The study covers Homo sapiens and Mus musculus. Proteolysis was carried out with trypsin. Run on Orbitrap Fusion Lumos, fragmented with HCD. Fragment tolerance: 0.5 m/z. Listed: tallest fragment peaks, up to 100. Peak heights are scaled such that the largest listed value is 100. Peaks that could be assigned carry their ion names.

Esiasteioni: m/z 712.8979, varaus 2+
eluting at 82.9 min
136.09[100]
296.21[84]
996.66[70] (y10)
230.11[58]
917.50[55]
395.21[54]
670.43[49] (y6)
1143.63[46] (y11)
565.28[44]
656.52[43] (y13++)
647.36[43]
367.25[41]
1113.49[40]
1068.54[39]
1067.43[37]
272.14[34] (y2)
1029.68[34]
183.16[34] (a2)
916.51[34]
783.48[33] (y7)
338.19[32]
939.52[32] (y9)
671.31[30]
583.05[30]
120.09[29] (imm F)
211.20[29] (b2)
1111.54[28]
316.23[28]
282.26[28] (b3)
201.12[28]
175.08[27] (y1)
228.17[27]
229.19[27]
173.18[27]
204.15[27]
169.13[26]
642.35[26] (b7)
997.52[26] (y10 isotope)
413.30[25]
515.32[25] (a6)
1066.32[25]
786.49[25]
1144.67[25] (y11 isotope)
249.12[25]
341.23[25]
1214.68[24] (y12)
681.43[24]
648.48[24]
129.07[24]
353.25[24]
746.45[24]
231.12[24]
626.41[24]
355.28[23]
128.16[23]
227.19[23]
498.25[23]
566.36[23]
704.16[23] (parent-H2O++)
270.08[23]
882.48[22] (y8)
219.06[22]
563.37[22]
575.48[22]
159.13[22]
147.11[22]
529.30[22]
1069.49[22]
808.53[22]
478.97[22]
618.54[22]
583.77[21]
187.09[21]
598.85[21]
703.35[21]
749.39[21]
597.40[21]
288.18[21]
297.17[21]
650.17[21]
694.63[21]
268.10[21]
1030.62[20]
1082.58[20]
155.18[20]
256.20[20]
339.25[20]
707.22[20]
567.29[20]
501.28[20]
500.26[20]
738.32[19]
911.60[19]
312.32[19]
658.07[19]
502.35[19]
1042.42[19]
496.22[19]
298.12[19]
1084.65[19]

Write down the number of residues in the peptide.
Residue count: 14.

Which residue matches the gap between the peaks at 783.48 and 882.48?
The spacing of 99.00 matches valine (V), whose residue mass is 99.07.

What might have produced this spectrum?
LPAFGGVIPATEPR, 99%

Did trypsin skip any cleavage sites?
No missed cleavages.

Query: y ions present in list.
y1, y2, y6, y7, y8, y9, y10, y11, y12 and y13.

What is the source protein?
snRNA-activating protein complex subunit 4 (SNAPC4, Q5SXM2, Homo sapiens), residues 1206 to 1219.